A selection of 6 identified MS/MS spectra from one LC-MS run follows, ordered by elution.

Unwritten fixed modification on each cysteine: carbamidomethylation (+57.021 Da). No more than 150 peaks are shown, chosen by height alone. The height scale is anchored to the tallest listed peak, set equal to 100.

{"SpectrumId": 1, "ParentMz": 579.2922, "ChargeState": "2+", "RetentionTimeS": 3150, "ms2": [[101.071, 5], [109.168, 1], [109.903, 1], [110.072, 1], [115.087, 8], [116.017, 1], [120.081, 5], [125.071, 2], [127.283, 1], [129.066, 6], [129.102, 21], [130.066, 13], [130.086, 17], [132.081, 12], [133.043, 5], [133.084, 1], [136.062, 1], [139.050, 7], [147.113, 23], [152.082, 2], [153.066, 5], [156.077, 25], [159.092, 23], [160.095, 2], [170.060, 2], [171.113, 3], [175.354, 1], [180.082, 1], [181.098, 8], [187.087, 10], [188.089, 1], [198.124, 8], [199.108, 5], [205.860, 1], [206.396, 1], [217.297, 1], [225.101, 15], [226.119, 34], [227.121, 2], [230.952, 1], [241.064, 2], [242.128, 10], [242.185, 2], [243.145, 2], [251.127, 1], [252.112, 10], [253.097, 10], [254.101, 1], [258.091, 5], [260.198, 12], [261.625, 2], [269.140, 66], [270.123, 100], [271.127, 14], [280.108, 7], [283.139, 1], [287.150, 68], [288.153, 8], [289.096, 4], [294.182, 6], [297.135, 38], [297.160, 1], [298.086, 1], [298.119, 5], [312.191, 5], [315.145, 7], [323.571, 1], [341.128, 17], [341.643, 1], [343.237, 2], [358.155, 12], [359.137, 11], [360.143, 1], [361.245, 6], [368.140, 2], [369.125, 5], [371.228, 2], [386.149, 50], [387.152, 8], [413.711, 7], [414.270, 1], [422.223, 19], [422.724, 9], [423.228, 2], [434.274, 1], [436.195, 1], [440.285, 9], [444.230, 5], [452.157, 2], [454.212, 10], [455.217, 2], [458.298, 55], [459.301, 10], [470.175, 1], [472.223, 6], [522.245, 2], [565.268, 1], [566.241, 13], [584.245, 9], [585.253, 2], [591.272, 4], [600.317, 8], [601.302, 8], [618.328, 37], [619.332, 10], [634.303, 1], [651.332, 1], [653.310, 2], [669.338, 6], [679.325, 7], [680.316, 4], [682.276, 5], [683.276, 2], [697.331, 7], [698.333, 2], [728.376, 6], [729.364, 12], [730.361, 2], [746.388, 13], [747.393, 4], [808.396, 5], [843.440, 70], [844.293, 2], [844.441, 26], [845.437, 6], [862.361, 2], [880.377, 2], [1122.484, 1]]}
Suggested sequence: QWPQCPTIK [very strong, 99%]
Molecular formula: C52H80N14O14S
Error: -0.1 ppm
From protein: Cathepsin B (CTSB, P07858)
Location: 89-97
Order not fixed by the main ion series: Q1-W2
Interpreted peaks: 147.11 (y1) | 260.20 (y2) | 361.25 (y3) | 458.30 (y4) | 618.33 (y5) | 746.39 (y6) | 843.44 (y7) | 422.22 (y7++) | 315.15 (b2) | 129.10 (y1-H2O) | 130.09 (y1-NH3) | 242.19 (y2-H2O) | 343.24 (y3-H2O) | 440.29 (y4-H2O) | 600.32 (y5-H2O) | 601.30 (y5-NH3) | 728.38 (y6-H2O) | 729.36 (y6-NH3) | 413.71 (y7-NH3++) | 297.14 (b2-H2O) | 298.12 (b2-NH3) | 522.25 (b4-H2O) | 682.28 (b5-H2O) | 880.38 (b7-H2O) | 101.07 (a1) | 287.15 (a2) | 171.11 (internal-PT-CO) | 181.10 (internal-PT-H2O) | 198.12 (internal-PQ-CO) | 199.11 (internal-PT) | 226.12 (internal-PQ) | 258.09 (internal-CP) | 289.10 (internal-QC) | 294.18 (internal-PTI-H2O) | 312.19 (internal-PTI) | 341.13 (internal-CPT-H2O) | 359.14 (internal-CPT) | 386.15 (internal-PQC) | 472.22 (internal-CPTI) | 697.33 (internal-PQCPTI) | 133.04 (imm. C(cam)) | 159.09 (imm. W) | 160.10 (imm. W iso1) | 227.12 (internal-PQ iso1) | 288.15 (a2 iso1) | 360.14 (internal-CPT iso1) | 387.15 (internal-PQC iso1) | 422.72 (y7++ iso1) | 423.23 (y7++ iso2) | 459.30 (y4 iso1) | 619.33 (y5 iso1) | 683.28 (b5-H2O iso1) | 698.33 (internal-PQCPTI iso1) | 730.36 (y6-NH3 iso1) | 747.39 (y6 iso1) | 844.44 (y7 iso1) | 845.44 (y7 iso2)

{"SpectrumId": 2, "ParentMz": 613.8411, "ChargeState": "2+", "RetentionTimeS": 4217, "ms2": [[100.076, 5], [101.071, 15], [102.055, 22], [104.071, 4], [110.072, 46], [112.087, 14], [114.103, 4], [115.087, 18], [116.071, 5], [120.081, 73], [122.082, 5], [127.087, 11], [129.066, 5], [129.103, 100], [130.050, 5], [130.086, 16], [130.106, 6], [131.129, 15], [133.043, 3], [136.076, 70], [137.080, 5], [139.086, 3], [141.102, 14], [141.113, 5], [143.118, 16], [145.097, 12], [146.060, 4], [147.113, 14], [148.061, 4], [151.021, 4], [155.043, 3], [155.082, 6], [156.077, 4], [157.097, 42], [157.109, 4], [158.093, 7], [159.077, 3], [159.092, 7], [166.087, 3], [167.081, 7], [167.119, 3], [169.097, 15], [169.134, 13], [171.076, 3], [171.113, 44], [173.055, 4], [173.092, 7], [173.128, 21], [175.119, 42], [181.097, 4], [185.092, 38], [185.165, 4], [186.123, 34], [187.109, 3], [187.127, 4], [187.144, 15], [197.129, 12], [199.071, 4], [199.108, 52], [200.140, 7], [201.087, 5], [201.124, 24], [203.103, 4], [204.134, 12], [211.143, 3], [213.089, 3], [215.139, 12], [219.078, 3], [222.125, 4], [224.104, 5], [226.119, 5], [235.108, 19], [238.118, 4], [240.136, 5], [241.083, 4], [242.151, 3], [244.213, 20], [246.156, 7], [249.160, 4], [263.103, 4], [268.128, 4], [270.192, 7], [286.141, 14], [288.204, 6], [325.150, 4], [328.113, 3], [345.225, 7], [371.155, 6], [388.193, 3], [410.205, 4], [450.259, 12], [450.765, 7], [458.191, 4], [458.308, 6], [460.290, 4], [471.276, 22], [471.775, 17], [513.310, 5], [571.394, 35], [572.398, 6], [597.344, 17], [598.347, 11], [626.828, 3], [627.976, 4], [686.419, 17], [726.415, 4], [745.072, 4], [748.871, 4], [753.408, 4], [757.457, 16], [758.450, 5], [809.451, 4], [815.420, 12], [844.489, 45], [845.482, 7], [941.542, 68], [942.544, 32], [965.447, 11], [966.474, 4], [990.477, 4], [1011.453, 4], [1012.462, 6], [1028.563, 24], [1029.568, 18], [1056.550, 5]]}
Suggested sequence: TPSPSADLLGLR [very strong, 99%]
Molecular formula: C53H91N15O18
Error: +0.8 ppm
From protein: AP-2 complex subunit alpha-1 (AP2A1, O95782)
Location: 653-664
Order not fixed by the main ion series: T1-P2
Interpreted peaks: 175.12 (y1) | 288.20 (y2) | 345.23 (y3) | 458.31 (y4) | 571.39 (y5) | 686.42 (y6) | 757.46 (y7) | 844.49 (y8) | 941.54 (y9) | 471.28 (y9++) | 1028.56 (y10) | 199.11 (b2) | 286.14 (b3) | 157.11 (y1-H2O) | 158.09 (y1-NH3) | 270.19 (y2-H2O) | 181.10 (b2-H2O) | 268.13 (b3-H2O) | 171.11 (a2) | 371.16 (internal-PSAD) | 112.09 (imm. R-NH3) | 471.78 (y9++ iso1) | 572.40 (y5 iso1) | 942.54 (y9 iso1) | 1029.57 (y10 iso1)

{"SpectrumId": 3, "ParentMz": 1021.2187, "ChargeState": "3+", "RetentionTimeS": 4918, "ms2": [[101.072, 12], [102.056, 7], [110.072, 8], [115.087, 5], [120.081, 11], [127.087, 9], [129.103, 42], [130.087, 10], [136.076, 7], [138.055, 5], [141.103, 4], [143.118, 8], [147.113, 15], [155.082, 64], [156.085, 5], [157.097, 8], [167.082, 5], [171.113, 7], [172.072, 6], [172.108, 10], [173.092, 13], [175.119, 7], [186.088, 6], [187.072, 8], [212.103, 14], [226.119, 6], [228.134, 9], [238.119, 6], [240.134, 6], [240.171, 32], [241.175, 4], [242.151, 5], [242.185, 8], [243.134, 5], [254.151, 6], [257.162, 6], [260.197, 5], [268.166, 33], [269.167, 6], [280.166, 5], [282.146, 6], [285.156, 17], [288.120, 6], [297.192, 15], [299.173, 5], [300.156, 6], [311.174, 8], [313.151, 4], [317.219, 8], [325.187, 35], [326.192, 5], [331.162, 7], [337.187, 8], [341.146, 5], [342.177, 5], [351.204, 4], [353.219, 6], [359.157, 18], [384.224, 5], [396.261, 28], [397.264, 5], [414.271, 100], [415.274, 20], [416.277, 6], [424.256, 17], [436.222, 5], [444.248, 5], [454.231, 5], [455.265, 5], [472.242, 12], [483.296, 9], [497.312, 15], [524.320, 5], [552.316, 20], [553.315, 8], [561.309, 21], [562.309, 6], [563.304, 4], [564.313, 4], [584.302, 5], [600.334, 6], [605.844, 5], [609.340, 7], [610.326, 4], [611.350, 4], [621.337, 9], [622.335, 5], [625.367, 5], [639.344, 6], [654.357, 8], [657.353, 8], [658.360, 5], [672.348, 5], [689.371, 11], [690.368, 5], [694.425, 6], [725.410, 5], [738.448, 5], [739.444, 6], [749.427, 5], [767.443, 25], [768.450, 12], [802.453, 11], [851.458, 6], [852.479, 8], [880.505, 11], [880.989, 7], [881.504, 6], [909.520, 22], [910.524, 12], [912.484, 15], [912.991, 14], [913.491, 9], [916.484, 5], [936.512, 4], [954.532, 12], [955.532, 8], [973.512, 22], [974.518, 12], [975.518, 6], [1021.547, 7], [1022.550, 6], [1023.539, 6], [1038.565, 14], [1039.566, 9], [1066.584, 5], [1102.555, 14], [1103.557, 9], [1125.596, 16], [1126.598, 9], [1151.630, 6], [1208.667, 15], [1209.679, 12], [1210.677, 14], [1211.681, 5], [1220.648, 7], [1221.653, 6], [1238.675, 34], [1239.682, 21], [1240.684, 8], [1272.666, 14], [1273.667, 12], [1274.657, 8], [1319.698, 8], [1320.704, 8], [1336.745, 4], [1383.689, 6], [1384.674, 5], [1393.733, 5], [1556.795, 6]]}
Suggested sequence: ATGEIKGPTVGGGLPGIGVQGLEGNLQM(ox)PGIK [very strong, 99%]
Molecular formula: C133H225N37O43S
Error: +2.1 ppm
From protein: Neuroblast differentiation-associated protein AHNAK (AHNAK, Q09666)
Location: 5467-5498
Order not fixed by the main ion series: A1-T2, G3-E4, P8-V10, P15-I17, G18-Q20, G21-L22
Interpreted peaks: 147.11 (y1) | 260.20 (y2) | 317.22 (y3) | 414.27 (y4) | 561.31 (y5) | 689.37 (y6) | 802.45 (y7) | 916.48 (y8) | 973.51 (y9) | 1102.56 (y10) | 1272.67 (y12) | 1556.80 (y15) | 912.48 (y18++) | 173.09 (b2) | 359.16 (b4) | 472.24 (b5) | 600.33 (b6) | 657.35 (b7) | 954.53 (b10) | 1125.60 (b13) | 563.30 (b13++) | 1238.68 (b14) | 129.10 (y1-H2O) | 130.09 (y1-NH3) | 242.19 (y2-H2O) | 396.26 (y4-H2O) | 497.31 (y5-CH4SO) | 625.37 (y6-CH4SO) | 672.35 (y6-NH3) | 738.45 (y7-CH4SO) | 909.52 (y9-CH4SO) | 1038.57 (y10-CH4SO) | 1208.67 (y12-CH4SO) | 1383.69 (y13-NH3) | 155.08 (b2-H2O) | 212.10 (b3-H2O) | 341.15 (b4-H2O) | 454.23 (b5-H2O) | 639.34 (b7-H2O) | 936.51 (b10-H2O) | 331.16 (a4) | 444.25 (a5) | 1210.68 (a14) | 172.07 (internal-GGG) | 228.13 (internal-GGL) | 268.17 (internal-GLP) | 282.15 (internal-GEI-H2O) | 285.16 (internal-GVQ) | 288.12 (internal-TGE) | 299.17 (internal-QGL) | 300.16 (internal-GEI) | 325.19 (internal-GGLP) | 342.18 (internal-GVQG) | 384.22 (internal-KGPT) | 424.26 (internal-PGIGV) | 552.32 (internal-PGIGVQ) | 101.07 (imm. Q) | 102.06 (imm. E) | 156.09 (b2-H2O iso1) | 269.17 (internal-GLP iso1) | 326.19 (internal-GGLP iso1) | 397.26 (y4-H2O iso1) | 415.27 (y4 iso1) | 416.28 (y4 iso2) | 553.32 (internal-PGIGVQ iso1) | 562.31 (y5 iso1) | 658.36 (b7 iso1) | 690.37 (y6 iso1) | 910.52 (y9-CH4SO iso1) | 912.99 (y18++ iso1) | 913.49 (y18++ iso2) | 955.53 (b10 iso1) | 974.52 (y9 iso1) | 975.52 (y9 iso2) | 1039.57 (y10-CH4SO iso1) | 1103.56 (y10 iso1) | 1126.60 (b13 iso1) | 1209.68 (y12-CH4SO iso1) | 1211.68 (a14 iso1) | 1239.68 (b14 iso1) | 1240.68 (b14 iso2) | 1273.67 (y12 iso1)

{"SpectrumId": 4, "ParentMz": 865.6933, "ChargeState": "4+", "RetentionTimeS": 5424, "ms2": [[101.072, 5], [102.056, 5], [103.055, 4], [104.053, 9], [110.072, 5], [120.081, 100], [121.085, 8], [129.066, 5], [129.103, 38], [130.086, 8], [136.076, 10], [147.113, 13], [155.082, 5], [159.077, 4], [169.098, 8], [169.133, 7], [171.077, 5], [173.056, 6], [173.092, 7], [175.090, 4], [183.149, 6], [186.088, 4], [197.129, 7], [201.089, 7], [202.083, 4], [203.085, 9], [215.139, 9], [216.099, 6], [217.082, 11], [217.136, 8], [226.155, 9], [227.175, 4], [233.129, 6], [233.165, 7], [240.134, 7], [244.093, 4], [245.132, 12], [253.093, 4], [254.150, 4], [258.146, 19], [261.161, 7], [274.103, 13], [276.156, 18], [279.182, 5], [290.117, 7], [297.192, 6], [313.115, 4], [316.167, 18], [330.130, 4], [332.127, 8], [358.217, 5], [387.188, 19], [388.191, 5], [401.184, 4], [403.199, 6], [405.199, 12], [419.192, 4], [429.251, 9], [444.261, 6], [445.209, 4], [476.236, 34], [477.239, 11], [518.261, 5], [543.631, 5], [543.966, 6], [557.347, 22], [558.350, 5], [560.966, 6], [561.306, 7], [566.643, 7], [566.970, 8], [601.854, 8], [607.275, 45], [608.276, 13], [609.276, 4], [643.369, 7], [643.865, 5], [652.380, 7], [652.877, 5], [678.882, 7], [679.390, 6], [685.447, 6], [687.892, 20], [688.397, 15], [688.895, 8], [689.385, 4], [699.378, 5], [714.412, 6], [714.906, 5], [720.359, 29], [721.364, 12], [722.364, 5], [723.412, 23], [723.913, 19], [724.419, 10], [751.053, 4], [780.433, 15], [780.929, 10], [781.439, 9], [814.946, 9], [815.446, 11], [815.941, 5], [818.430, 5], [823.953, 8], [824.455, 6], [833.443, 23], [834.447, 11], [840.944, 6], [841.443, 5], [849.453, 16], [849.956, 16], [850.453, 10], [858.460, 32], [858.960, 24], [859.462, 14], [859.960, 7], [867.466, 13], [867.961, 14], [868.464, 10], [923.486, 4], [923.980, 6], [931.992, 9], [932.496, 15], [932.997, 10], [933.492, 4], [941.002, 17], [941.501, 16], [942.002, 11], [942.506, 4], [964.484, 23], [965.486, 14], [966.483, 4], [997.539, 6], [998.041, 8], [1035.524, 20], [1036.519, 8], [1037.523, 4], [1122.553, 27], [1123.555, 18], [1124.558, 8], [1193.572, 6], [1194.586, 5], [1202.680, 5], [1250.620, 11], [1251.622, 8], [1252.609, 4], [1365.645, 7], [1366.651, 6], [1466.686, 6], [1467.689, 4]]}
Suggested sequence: KPAFIKPYGTVTAANSSFLTDGASAMLIMAEEK [very strong, 99%]
Molecular formula: C155H247N37O48S2
Error: -0.7 ppm
From protein: Trifunctional enzyme subunit beta, mitochondrial (HADHB, P55084)
Location: 293-325
Order not fixed by the main ion series: K1-P2, P7-V11, G22-A23
Interpreted peaks: 147.11 (y1) | 276.16 (y2) | 405.20 (y3) | 476.24 (y4) | 607.28 (y5) | 720.36 (y6) | 833.44 (y7) | 964.48 (y8) | 1035.52 (y9) | 518.26 (y9++) | 1122.55 (y10) | 1250.62 (y12) | 1365.65 (y13) | 1466.69 (y14) | 226.16 (b2) | 297.19 (b3) | 444.26 (b4) | 557.35 (b5) | 685.45 (b6) | 601.85 (b11++) | 652.38 (b12++) | 687.89 (b13++) | 723.41 (b14++) | 780.43 (b15++) | 823.95 (b16++) | 867.47 (b17++) | 941.00 (b18++) | 997.54 (b19++) | 129.10 (y1-H2O) | 130.09 (y1-NH3) | 258.15 (y2-H2O) | 387.19 (y3-H2O) | 279.18 (b3-H2O) | 643.37 (b12-H2O++) | 678.88 (b13-H2O++) | 714.41 (b14-H2O++) | 814.95 (b16-H2O++) | 858.46 (b17-H2O++) | 931.99 (b18-H2O++) | 932.50 (b18-NH3++) | 101.07 (internal-GA-CO) | 129.07 (internal-GA) | 155.08 (internal-TA-H2O) | 159.08 (internal-GT) | 169.10 (internal-PA) | 173.06 (internal-DG) | 173.09 (internal-TA) | 175.09 (internal-AM-CO) | 186.09 (internal-AN) | 197.13 (internal-LT-H2O) | 201.09 (internal-AE) | 202.08 (internal-NS) | 203.09 (internal-AM) | 215.14 (internal-LT) | 216.10 (internal-GAS) | 217.08 (internal-TD) | 217.14 (internal-ML-CO) | 227.18 (internal-LI) | 233.17 (internal-FI-CO) | 244.09 (internal-DGA) | 245.13 (internal-ML) | 261.16 (internal-FI) | 274.10 (internal-TDG) | 290.12 (internal-SAM) | 316.17 (internal-PAF) | 330.13 (internal-AEE) | 332.13 (internal-MAE) | 358.22 (internal-MLI) | 403.20 (internal-SAML) | 419.19 (internal-PYGT) | 429.25 (internal-PAFI) | 445.21 (internal-IMAE) | 102.06 (imm. E) | 104.05 (imm. M) | 120.08 (imm. F) | 136.08 (imm. Y) | 121.09 (imm. F iso1) | 388.19 (y3-H2O iso1) | 477.24 (y4 iso1) | 558.35 (b5 iso1) | 608.28 (y5 iso1) | 609.28 (y5 iso2) | 643.87 (b12-H2O++ iso1) | 652.88 (b12++ iso1) | 688.40 (b13++ iso1) | 688.90 (b13++ iso2) | 721.36 (y6 iso1) | 722.36 (y6 iso2) | 723.91 (b14++ iso1) | 724.42 (b14++ iso2) | 780.93 (b15++ iso1) | 815.45 (b16-H2O++ iso1) | 815.94 (b16-H2O++ iso2) | 824.46 (b16++ iso1) | 834.45 (y7 iso1) | 858.96 (b17-H2O++ iso1) | 859.46 (b17-H2O++ iso2) | 859.96 (b17-H2O++ iso3) | 867.96 (b17++ iso1) | 868.46 (b17++ iso2) | 933.00 (b18-NH3++ iso1) | 933.49 (b18-NH3++ iso2) | 941.50 (b18++ iso1) | 942.00 (b18++ iso2) | 942.51 (b18++ iso3) | 965.49 (y8 iso1) | 966.48 (y8 iso2) | 998.04 (b19++ iso1) | 1036.52 (y9 iso1) | 1037.52 (y9 iso2) | 1123.56 (y10 iso1) | 1124.56 (y10 iso2) | 1251.62 (y12 iso1) | 1366.65 (y13 iso1) | 1467.69 (y14 iso1)

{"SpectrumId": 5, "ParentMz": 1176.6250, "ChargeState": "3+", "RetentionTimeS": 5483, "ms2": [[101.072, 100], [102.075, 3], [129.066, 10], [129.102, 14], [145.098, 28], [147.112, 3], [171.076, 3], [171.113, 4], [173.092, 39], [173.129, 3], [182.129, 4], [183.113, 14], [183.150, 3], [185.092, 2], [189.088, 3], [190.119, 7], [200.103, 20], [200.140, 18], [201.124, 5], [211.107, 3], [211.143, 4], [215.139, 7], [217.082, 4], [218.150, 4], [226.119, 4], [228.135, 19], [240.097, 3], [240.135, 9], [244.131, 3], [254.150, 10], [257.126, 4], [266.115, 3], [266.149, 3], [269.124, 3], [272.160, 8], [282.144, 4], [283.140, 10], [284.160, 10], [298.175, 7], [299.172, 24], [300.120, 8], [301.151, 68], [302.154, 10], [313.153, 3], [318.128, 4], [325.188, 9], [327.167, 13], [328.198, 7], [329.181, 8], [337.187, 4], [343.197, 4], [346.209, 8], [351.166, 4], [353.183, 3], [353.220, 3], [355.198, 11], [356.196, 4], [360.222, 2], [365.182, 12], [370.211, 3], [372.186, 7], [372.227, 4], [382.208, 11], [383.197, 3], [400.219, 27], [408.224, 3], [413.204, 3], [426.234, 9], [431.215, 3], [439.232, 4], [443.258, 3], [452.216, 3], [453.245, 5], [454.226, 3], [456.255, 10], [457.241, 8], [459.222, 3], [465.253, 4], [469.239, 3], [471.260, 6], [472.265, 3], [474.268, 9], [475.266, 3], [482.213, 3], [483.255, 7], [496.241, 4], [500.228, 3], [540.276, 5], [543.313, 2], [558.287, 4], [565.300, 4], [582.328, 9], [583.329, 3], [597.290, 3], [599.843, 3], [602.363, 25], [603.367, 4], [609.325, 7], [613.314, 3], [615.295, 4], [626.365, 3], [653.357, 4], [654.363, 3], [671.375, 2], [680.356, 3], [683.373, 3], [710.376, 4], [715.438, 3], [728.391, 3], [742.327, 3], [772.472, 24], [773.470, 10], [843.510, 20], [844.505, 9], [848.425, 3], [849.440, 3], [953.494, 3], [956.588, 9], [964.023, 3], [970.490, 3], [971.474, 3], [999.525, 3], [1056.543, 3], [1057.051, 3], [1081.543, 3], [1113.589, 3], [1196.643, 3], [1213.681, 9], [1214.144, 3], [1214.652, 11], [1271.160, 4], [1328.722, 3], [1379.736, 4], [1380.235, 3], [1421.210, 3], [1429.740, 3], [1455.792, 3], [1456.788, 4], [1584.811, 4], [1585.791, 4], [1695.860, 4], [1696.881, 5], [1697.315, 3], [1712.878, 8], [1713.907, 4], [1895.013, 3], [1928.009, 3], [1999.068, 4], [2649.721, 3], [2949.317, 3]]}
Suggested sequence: TAQVASLTSELTTLNATIQQQDQELAGLKQQAK [very strong, 99%]
Molecular formula: C149H255N43O55
Error: +1.5 ppm
From protein: Nuclear mitotic apparatus protein 1 (NUMA1, Q14980)
Location: 497-529
Order not fixed by the main ion series: T8-L11, T12-L14, T17-I18
Interpreted peaks: 147.11 (y1) | 218.15 (y2) | 346.21 (y3) | 474.27 (y4) | 602.36 (y5) | 715.44 (y6) | 772.47 (y7) | 843.51 (y8) | 956.59 (y9) | 543.31 (y10++) | 1213.68 (y11) | 1328.72 (y12) | 1456.79 (y13) | 1584.81 (y14) | 1712.88 (y15) | 964.02 (y17++) | 999.53 (y18++) | 1056.54 (y19++) | 1214.14 (y22++) | 1713.91 (y32++) | 173.09 (b2) | 301.15 (b3) | 400.22 (b4) | 471.26 (b5) | 558.29 (b6) | 671.38 (b7) | 129.10 (y1-H2O) | 200.14 (y2-H2O) | 201.12 (y2-NH3) | 328.20 (y3-H2O) | 329.18 (y3-NH3) | 456.26 (y4-H2O) | 457.24 (y4-NH3) | 1695.86 (y15-NH3) | 848.43 (y15-NH3++) | 283.14 (b3-H2O) | 382.21 (b4-H2O) | 383.20 (b4-NH3) | 453.25 (b5-H2O) | 454.23 (b5-NH3) | 540.28 (b6-H2O) | 653.36 (b7-H2O) | 970.49 (b10-H2O) | 971.47 (b10-NH3) | 145.10 (a2) | 372.23 (a4) | 443.26 (a5) | 129.07 (internal-AG) | 171.08 (internal-TS-H2O) | 171.11 (internal-VA) | 189.09 (internal-TS) | 200.10 (internal-AQ) | 215.14 (internal-LT) | 217.08 (internal-SE) | 228.14 (internal-QV) | 254.15 (internal-ASL-H2O) | 257.13 (internal-QQ) | 272.16 (internal-ASL) | 299.17 (internal-AQV) | 300.12 (internal-TSE-H2O) | 318.13 (internal-TSE) | 325.19 (internal-TIQ-H2O) | 343.20 (internal-TIQ) | 370.21 (internal-IQQ) | 431.22 (internal-LTSE) | 101.07 (imm. Q) | 102.08 (imm. Q iso1) | 302.15 (b3 iso1) | 472.27 (b5 iso1) | 603.37 (y5 iso1) | 654.36 (b7-H2O iso1) | 773.47 (y7 iso1) | 1057.05 (y19++ iso1)

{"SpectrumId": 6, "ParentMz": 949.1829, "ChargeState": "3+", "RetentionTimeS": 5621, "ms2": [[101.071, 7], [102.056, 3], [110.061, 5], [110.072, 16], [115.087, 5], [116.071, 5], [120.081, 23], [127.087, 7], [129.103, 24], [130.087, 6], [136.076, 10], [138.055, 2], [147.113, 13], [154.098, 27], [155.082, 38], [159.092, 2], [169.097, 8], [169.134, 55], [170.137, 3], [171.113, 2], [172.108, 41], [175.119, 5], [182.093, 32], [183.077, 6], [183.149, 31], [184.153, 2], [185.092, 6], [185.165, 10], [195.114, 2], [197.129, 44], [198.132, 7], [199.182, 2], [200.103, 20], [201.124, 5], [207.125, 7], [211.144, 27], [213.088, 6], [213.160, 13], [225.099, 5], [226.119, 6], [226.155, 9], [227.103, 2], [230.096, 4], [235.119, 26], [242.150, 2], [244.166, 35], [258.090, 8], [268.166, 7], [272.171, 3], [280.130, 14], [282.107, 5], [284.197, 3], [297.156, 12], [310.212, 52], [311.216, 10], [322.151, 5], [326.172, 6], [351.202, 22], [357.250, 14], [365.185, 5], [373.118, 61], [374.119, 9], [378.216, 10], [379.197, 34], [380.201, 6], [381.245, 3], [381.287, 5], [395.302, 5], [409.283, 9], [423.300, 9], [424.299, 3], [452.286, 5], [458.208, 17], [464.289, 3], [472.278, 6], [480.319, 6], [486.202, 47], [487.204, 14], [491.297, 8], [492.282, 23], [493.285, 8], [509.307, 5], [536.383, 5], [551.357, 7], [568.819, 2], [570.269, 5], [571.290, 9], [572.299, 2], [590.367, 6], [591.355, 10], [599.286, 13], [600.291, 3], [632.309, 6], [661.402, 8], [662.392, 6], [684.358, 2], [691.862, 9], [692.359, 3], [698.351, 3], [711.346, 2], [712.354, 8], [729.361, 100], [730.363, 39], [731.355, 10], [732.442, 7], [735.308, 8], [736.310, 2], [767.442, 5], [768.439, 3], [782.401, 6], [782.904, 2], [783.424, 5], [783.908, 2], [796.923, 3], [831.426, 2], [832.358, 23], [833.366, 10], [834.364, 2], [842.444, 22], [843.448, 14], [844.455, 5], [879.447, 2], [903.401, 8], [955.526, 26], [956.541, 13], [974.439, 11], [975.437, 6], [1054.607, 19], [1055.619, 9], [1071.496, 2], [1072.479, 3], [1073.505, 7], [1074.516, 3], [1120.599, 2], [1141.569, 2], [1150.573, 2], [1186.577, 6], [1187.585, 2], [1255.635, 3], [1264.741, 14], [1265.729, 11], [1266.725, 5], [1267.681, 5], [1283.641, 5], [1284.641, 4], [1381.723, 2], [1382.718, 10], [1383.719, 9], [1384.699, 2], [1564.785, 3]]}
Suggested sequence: QAPVLVAAPHSTFFDPIVLLPCDLPK [very strong, 99%]
Molecular formula: C134H209N31O35S
Error: +0.7 ppm
From protein: Lysophospholipid acyltransferase LPCAT4 (LPCAT4, Q643R3)
Location: 120-145
Order not fixed by the main ion series: Q1-A2, V4-L5, V6-D15, P16-I17
Interpreted peaks: 147.11 (y1) | 244.17 (y2) | 357.25 (y3) | 472.28 (y4) | 632.31 (y5) | 729.36 (y6) | 365.19 (y6++) | 842.44 (y7) | 955.53 (y8) | 1054.61 (y9) | 1264.74 (y11) | 200.10 (b2) | 297.16 (b3) | 509.31 (b5) | 129.10 (y1-H2O) | 130.09 (y1-NH3) | 226.16 (y2-H2O) | 711.35 (y6-H2O) | 182.09 (b2-H2O) | 183.08 (b2-NH3) | 280.13 (b3-NH3) | 378.22 (b4-H2O) | 379.20 (b4-NH3) | 491.30 (b5-H2O) | 492.28 (b5-NH3) | 590.37 (b6-H2O) | 591.36 (b6-NH3) | 661.40 (b7-H2O) | 662.39 (b7-NH3) | 732.44 (b8-H2O) | 1564.79 (b15-NH3) | 782.40 (b15-H2O++) | 831.43 (b16-NH3++) | 101.07 (a1) | 172.11 (a2) | 242.15 (internal-VAA) | 268.17 (internal-APV) | 284.20 (internal-LVA) | 310.21 (internal-PVL) | 322.15 (internal-PHS) | 326.17 (internal-DPI) | 373.12 (internal-PCD) | 409.28 (internal-PVLV) | 423.30 (internal-PIVL) | 480.32 (internal-PVLVA) | 486.20 (internal-LPCD) | 536.38 (internal-PIVLL) | 551.36 (internal-PVLVAA) | 570.27 (internal-PHSTF) | 110.07 (imm. H) | 120.08 (imm. F) | 311.22 (internal-PVL iso1) | 374.12 (internal-PCD iso1) | 380.20 (b4-NH3 iso1) | 487.20 (internal-LPCD iso1) | 493.29 (b5-NH3 iso1) | 730.36 (y6 iso1) | 782.90 (b15-H2O++ iso1) | 843.45 (y7 iso1) | 844.46 (y7 iso2) | 1055.62 (y9 iso1)

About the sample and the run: Organism(s): Homo sapiens. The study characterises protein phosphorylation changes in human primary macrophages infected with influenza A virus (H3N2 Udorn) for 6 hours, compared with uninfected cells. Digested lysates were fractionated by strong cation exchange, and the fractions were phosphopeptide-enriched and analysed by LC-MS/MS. Experimental condition: material: primary macrophages; treatment: uninfected; time: 6 h; extract: phosphopeptide enrichment (iron affinity); method: Q Exactive positive DDA top10 HCD, 110 min gradient. Method used for fragmentation: HCD.